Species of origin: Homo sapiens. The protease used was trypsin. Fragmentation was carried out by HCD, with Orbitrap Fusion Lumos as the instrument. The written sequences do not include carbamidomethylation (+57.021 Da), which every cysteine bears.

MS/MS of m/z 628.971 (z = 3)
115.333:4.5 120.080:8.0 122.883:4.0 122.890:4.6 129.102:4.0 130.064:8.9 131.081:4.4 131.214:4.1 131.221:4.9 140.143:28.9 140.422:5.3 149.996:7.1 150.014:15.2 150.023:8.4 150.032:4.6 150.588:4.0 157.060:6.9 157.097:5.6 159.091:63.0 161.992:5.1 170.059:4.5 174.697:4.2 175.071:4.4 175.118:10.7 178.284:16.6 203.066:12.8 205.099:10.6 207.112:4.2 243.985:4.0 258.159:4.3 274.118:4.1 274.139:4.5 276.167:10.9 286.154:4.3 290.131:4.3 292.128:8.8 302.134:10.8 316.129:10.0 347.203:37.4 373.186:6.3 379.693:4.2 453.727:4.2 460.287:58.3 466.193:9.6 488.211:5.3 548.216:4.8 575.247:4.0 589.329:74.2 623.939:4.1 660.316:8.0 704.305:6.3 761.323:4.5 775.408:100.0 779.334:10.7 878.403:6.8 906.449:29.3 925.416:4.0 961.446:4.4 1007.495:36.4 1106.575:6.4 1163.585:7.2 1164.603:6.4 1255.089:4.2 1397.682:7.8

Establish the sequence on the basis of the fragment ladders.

For precursor m/z 628.971 and charge 3+: neutral mass 1883.891 Da.

From a start of water plus a proton (19.018), the y ions read from the C-terminal end:
y1 175.118: +156.100 = R
y2 276.167: +101.049 = T
y3 347.203: +71.036 = A
y4 460.287: +113.084 = L/I
y5 589.329: +129.042 = E
y6 775.408: +186.079 = W
y7 906.449: +131.041 = M
y8 1007.495: +101.046 = T
y ion 1163.585: +156.090 = maybe R, or G + V; order not shown
y ion 1397.682: +234.097 = maybe A + Y, or F + S, or H + P; order not shown
Gap between the last y ion and the whole peptide (MH+): 487.22 = a gap of unknown composition

The b series goes from the N-terminus, and its starting value is a proton (1.007):
b2 203.066: +202.059 = maybe A + M, or D + S; order not shown
b3 302.134: +99.068 = V
b4 488.211: +186.077 = W
b5 575.247: +87.036 = S
b7 779.334: +204.087 = maybe F + G; order not shown
b8 878.403: +99.069 = V

From b 575.247, y 1163.585 and the neutral mass: 147.07 = F
From b 779.334, y 1163.585 and the neutral mass: 57.01 = G

These steps get as far as <gap 202.059>VWSFGVTMWELATR, leaving the gaps open. Leu and Ile weigh the same, so both are written L.

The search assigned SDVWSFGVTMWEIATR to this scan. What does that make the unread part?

SD accounts for the 202.059 gap (calc. 202.059).
Calculated mass 1883.888 Da; observed 1883.891 Da.

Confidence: 0.99
Identified fragments:
* 175.118 = y1
* 276.167 = y2
* 347.203 = y3
* 460.287 = y4
* 589.329 = y5
* 775.408 = y6
* 906.449 = y7
* 453.727 = y7^2
* 1007.495 = y8
* 1163.585 = y10
* 1397.682 = y12
* 203.066 = b2
* 302.134 = b3
* 488.211 = b4
* 575.247 = b5
* 779.334 = b7
* 878.403 = b8
* 258.159 = y2-H2O
* 379.693 = y6-NH3^2
* 704.305 = b6-H2O
* 761.323 = b7-H2O
* 961.446 = b9-H2O
* 175.071 = a2
* 274.139 = a3
* 129.102 = int. GV-CO
* 157.097 = int. GV
* 274.118 = int. WS
* 286.154 = int. VW
* 292.128 = int. SFG
* 316.129 = int. WE
* 373.186 = int. VWS
* 548.216 = int. TMWE
* 120.080 = imm F
* 159.091 = imm W